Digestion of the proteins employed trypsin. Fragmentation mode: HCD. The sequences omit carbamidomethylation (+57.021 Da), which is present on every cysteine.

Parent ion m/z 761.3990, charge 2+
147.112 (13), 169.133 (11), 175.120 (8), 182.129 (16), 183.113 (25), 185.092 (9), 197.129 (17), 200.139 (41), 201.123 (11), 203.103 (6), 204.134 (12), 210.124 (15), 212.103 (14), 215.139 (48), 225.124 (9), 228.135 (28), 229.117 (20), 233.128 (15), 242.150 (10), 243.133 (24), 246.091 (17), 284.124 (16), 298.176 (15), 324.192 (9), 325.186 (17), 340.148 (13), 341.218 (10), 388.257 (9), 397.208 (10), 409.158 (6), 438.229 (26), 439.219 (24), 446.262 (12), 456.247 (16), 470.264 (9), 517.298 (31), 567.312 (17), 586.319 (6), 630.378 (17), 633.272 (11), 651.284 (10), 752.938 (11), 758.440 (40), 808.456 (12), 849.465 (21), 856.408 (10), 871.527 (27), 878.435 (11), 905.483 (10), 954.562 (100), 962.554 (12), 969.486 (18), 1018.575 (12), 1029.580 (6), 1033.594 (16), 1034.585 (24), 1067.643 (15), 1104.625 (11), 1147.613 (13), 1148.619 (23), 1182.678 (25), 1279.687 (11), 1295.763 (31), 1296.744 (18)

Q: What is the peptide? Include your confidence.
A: {"EIMNYIGALALEGK": "90%"}

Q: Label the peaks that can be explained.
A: y1 (147.11), y2 (204.13), a2 (215.14), b2-H2O (225.12), int IGA (242.15), b2 (243.13), y4 (446.26), y5 (517.30), y6 (630.38), b5-H2O (633.27), b5 (651.28), y8 (758.44), y9 (871.53), y10 (1034.59), y11 (1148.62), y12 (1279.69)
Looks chimeric with: QVIDIPNLIELQK/2 at m/z 761.95, with b2 (228.14), b3 (341.22), y3 (388.26), b4 (456.25), y8 (954.56), y9 (1067.64), y10 (1182.68), y11 (1295.76)